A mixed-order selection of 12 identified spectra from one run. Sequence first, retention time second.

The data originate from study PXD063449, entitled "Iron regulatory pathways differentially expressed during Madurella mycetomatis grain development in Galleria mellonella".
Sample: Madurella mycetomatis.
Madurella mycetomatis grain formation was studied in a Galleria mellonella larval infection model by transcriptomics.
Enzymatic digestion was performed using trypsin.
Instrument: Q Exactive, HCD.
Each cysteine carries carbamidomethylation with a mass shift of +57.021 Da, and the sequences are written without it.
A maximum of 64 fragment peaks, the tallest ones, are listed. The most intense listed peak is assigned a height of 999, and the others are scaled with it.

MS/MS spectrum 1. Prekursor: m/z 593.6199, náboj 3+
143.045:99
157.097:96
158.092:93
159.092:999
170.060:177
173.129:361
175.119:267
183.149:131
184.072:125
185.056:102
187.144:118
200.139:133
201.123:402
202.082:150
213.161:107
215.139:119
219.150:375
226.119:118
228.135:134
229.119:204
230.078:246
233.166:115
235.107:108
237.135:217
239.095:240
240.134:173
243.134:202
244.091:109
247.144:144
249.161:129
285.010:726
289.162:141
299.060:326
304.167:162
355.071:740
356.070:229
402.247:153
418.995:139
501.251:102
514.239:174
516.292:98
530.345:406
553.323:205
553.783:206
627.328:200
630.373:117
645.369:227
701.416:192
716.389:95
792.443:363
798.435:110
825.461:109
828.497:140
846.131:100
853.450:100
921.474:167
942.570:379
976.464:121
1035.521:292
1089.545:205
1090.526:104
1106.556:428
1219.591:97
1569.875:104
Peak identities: y1 +R = 175.119, y2 +N = 289.162, y3 +L = 402.247, y4 +K = 530.345, y5 +D = 645.369, y6 +F = 792.443, y7 +E = 921.474, y8 +N = 1035.521, y9 +A = 1106.556, y9^2 = 553.783, b2 +ND = 230.078, y1-17 = 158.092, y9-17 = 1089.545, a2 = 202.082, immonium W = 159.092
Match: NDWGSIANEFDKLNR
Conf.: 99%
Elution time: 59.5 minutes

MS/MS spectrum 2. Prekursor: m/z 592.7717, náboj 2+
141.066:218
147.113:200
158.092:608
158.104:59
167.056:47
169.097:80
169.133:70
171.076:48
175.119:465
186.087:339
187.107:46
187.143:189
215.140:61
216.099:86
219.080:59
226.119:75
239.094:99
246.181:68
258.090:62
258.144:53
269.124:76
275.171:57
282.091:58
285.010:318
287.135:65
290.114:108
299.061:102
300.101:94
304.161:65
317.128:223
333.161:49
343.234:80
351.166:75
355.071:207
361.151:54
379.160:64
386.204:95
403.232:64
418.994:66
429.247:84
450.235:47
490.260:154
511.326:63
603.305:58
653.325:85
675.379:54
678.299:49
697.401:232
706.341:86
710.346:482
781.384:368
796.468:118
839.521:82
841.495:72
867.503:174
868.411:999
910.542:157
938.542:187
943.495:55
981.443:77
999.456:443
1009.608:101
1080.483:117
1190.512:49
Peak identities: y1 +R = 175.119, y2 +E = 304.161, y3 +V = 403.232, y4 +S = 490.260, y5 +Y = 653.325, y6 +G = 710.346, y7 +A = 781.384, y8 +S = 868.411, y9 +M = 999.456, b2 +NA = 186.087, b3 +M = 317.128, y2-17 = 287.135, y3-17 = 386.204, y9-18 = 981.443, b3-17 = 300.101, a2 = 158.092, internal SV-18 = 169.097, internal SV = 187.107, internal SAG = 216.099, internal MS = 219.080, internal AMS = 290.114, internal AMSA = 361.151, internal SAGY = 379.160
Match: NAMSAGYSVER
Conf.: 99%
Elution time: 23.0 minutes

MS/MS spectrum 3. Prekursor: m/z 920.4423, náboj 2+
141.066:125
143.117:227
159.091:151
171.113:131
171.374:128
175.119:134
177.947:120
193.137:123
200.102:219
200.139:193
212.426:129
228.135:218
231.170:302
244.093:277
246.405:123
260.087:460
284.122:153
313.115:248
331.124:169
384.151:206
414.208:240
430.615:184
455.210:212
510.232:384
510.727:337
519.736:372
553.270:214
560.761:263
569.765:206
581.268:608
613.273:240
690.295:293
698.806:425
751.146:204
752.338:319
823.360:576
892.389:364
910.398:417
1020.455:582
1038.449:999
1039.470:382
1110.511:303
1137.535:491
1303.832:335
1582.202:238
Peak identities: y2 +VL = 231.170, b3 +DGS = 260.087, b5 +IH = 510.232, b6 +A = 581.268, b8 +GN = 752.338, b9 +A = 823.360, b10 +S = 910.398, b11 +Q = 1038.449, b11^2 = 519.736, b12 +V = 1137.535, b15^2 +SDG = 698.806, b10-18 = 892.389, b11-18 = 1020.455, b11-18^2 = 510.727, b12-17^2 = 560.761, b15-17^2 = 690.295, a6 = 553.270, internal AV-28 = 143.117, internal AV = 171.113, internal GAA = 200.102, internal QV-28 = 200.139, internal QV = 228.135, internal DGA = 244.093, internal SDGA = 331.124
Match: DGSIHAGNASQVSDGAAAVL
Conf.: 99%
Elution time: 45.3 minutes

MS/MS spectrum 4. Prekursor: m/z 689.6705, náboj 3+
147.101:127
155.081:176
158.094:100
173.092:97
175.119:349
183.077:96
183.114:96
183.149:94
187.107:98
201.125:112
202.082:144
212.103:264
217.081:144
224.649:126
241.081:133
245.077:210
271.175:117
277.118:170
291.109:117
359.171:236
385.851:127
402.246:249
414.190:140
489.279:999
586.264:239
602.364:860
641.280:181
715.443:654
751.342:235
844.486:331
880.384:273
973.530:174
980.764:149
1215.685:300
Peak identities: y1 +R = 175.119, y3 +NL = 402.246, y4 +S = 489.279, y5 +L = 602.364, y6 +L = 715.443, y7 +E = 844.486, y8 +E = 973.530, b7 = 751.342, b8 +E = 880.384, y1-17 = 158.094, y2-17 = 271.175, b6-18 = 586.264, internal LS-18 = 183.114, internal LS = 201.125, internal SN = 202.082, internal PN = 212.103, internal DE-28 = 217.081, internal DE = 245.077, internal FE = 277.118, internal PNF = 359.171
Match: SPNFSAFEVDEELLSNLR
Conf.: 99%
Elution time: 87.4 minutes

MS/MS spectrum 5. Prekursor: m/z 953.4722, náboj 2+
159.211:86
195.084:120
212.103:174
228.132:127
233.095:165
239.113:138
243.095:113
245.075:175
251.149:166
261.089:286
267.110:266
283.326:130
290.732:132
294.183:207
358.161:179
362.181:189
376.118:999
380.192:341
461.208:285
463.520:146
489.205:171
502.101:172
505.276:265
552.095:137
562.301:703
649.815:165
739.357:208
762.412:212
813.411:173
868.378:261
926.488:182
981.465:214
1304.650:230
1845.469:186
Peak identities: y2 +FK = 294.183, y4 +PN = 505.276, y5 +G = 562.301, y7 +TV = 762.412, y11 = 1304.650, b2 +ME = 261.089, b3 +D = 376.118, b4 +L = 489.205, b6 +IH = 739.357, b7 +E = 868.378, b8 +I = 981.465, a2 = 233.095, a4 = 461.208, internal PN = 212.103, internal HE-28 = 239.113, internal ED = 245.075, internal IH = 251.149, internal HE = 267.110, internal EDL = 358.161, internal IHE-18 = 362.181, internal IHE = 380.192
Match: MEDLIHEIYTVGPNFK
Conf.: 99%
Elution time: 68.9 minutes

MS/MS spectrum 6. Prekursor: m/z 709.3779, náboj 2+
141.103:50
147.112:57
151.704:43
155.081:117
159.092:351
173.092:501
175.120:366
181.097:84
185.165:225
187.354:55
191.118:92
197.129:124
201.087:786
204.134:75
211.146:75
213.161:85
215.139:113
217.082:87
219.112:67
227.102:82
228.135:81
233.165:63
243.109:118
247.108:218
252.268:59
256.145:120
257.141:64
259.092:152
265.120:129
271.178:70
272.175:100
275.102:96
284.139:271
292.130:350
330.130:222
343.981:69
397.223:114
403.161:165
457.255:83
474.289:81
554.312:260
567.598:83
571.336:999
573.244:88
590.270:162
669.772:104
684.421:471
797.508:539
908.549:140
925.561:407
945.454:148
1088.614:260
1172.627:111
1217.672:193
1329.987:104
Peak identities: y1 +R = 175.120, y3 +WI = 474.289, y4 +P = 571.336, y5 +L = 684.421, y6 +I = 797.508, y7 +Q = 925.561, y9 +EY = 1217.672, b2 +AE = 201.087, b3 +E = 330.130, y2-17 = 271.178, y3-17 = 457.255, y4-17 = 554.312, a2 = 173.092, internal LP = 211.146, internal PW-28 = 256.145, internal EE = 259.092, internal PW = 284.139, internal YQ = 292.130, internal LPW = 397.223, immonium W = 159.092
Match: AEEYQILPWIR
Conf.: 99%
Elution time: 72.9 minutes

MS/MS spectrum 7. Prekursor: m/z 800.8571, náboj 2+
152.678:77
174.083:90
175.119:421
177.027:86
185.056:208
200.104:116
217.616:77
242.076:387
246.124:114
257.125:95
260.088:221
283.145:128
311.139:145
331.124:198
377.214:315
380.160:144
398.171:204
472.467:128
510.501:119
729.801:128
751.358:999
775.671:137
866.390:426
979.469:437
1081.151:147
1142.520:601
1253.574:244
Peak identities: y1 +R = 175.119, y3 +TT = 377.214, y7 = 751.358, y8 +D = 866.390, y9 +L = 979.469, b3 +DSG = 260.088, b4 +A = 331.124, y11-17 = 1253.574, b2-18 = 185.056, b3-18 = 242.076, internal AQ = 200.104, internal GAQ = 257.125
Match: DSGAQYLDGTTDTTR
Conf.: 99%
Elution time: 29.1 minutes

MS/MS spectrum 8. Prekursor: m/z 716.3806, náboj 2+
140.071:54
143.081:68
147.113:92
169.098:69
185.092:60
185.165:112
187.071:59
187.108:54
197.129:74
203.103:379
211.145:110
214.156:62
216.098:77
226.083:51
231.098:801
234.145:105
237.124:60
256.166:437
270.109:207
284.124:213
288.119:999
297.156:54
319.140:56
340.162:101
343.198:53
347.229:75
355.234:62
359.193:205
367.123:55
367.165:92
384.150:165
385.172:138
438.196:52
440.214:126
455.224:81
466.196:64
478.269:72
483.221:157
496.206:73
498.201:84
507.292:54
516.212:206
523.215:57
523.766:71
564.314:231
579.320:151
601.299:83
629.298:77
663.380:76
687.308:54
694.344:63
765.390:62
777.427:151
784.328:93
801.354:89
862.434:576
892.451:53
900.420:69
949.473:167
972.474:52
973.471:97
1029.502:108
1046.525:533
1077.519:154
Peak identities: y1 +K = 147.113, y2 +S = 234.145, y3 +L = 347.229, y4 +M = 478.269, y5 +T = 579.320, y6 +D = 694.344, y8 +PA = 862.434, y10 +SQ = 1077.519, b2 +AA = 143.081, b3 +I = 256.166, b4 +V = 355.234, y9-18 = 972.474, y9-17 = 973.471, internal ADT-18 = 270.109, internal PAD = 284.124, internal ADT = 288.119, internal QPA = 297.156, internal PADT = 385.172, internal PADTM = 516.212, internal PADTML = 629.298
Match: AAIVSQPADTMLSK
Conf.: 99%
Elution time: 36.8 minutes

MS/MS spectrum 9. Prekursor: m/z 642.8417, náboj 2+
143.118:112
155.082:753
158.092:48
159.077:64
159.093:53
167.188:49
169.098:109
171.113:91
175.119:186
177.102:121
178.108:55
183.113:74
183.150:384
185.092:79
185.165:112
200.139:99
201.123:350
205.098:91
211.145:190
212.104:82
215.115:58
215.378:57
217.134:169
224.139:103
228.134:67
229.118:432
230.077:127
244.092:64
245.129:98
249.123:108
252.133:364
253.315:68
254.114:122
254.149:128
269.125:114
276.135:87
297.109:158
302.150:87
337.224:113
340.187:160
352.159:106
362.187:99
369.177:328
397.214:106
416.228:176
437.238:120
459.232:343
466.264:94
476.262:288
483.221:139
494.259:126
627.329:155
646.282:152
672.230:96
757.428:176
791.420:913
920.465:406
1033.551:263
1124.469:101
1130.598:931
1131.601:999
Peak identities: y1 +R = 175.119, y4 +PFG = 476.262, y7 +FPA = 791.420, y8 +E = 920.465, y9 +I = 1033.551, y10 +P = 1130.598, b2 +GP = 155.082, b3 +P = 252.133, b5 +IE = 494.259, y1-17 = 158.092, y2-17 = 215.115, y3-17 = 362.187, y4-17 = 459.232, y6-17 = 627.329, a3 = 224.139, a5 = 466.264, internal PA = 169.098, internal FG-28 = 177.102, internal PI-28 = 183.150, internal FG = 205.098, internal PI = 211.145, internal FP-28 = 217.134, internal FP = 245.129, internal PFG = 302.150, internal PIE = 340.187, internal PPIE = 437.238, y10 M+1 = 1131.601
Match: GPPIEFPAPFGR
Conf.: 99%
Elution time: 64.9 minutes

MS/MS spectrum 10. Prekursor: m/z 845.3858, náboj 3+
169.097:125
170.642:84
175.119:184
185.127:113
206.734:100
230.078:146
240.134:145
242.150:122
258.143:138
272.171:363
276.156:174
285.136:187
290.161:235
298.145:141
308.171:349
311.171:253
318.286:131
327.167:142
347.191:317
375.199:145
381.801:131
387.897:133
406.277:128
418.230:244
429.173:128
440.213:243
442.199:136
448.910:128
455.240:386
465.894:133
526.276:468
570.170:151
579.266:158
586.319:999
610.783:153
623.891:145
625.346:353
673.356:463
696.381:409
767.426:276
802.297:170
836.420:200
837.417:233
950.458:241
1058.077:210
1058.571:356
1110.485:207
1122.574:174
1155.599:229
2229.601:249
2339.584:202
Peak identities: y2 +EK = 276.156, y3 +A = 347.191, y4 +A = 418.230, y6 +PA = 586.319, y7 +S = 673.356, y8 +Y = 836.420, y9 +N = 950.458, y10 +C = 1110.485, b3 +GIH = 308.171, b4 +F = 455.240, b5 +A = 526.276, b6 +V = 625.346, b7 +A = 696.381, b8 +A = 767.426, y2-18 = 258.143, b3-18 = 290.161, internal PA = 169.097, internal ND = 230.078, internal PAA = 240.134, internal AVA = 242.150, internal HF = 285.136, internal PAAA = 311.171, internal SPAA = 327.167, internal PAAAE = 440.213
Match: GIHFAVAAGNDNADACNYSPAAAEK
Conf.: 99%
Elution time: 37.6 minutes

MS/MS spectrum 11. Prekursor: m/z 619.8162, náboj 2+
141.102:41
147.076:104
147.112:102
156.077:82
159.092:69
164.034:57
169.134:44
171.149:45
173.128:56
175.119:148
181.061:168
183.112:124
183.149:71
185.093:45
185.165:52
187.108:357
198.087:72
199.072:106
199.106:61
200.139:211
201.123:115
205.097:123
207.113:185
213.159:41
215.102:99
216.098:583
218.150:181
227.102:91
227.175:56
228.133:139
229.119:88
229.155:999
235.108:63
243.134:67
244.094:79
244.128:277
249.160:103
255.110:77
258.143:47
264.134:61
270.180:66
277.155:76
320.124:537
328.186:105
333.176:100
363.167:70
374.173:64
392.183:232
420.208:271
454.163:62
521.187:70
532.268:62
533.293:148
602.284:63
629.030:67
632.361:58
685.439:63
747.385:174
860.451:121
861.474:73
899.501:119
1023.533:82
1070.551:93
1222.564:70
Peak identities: y1 +K = 147.112, y2 +A = 218.150, y3 +D = 333.176, y4 +S = 420.208, y5 +I = 533.293, y6 +V = 632.361, y7 +D = 747.385, y9 +YL = 1023.533, b2 +SQ = 216.098, y2-18 = 200.139, y2-17 = 201.123, y5-18^2 = 258.143, b2-18 = 198.087, b2-17 = 199.072, internal LDV = 328.186, internal YLD = 392.183
Match: SQYLDVISDAK
Conf.: 99%
Elution time: 42.3 minutes

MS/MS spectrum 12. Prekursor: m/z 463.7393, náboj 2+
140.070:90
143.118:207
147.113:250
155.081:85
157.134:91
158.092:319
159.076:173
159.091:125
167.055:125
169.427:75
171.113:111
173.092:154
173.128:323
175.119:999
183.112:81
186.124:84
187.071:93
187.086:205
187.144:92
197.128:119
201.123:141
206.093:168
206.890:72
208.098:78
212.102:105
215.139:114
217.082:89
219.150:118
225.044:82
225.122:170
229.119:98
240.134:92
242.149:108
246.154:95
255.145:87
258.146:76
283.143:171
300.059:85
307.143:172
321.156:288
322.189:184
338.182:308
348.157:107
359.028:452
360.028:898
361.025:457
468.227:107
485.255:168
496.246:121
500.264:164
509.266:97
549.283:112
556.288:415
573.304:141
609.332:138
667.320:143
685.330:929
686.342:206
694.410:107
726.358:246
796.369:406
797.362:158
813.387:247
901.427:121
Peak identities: y1 +R = 175.119, y2 +Y = 338.182, y3 +F = 485.255, y4 +A = 556.288, y5 +E = 685.330, y6 +Q = 813.387, b2 +LQ = 242.149, y1-17 = 158.092, y2-17 = 321.156, y3-17 = 468.227, y5-18 = 667.320, y6-17 = 796.369, b2-17 = 225.122, internal EAF = 348.157
Match: LQEAFYR
Conf.: 99%
Elution time: 26.8 minutes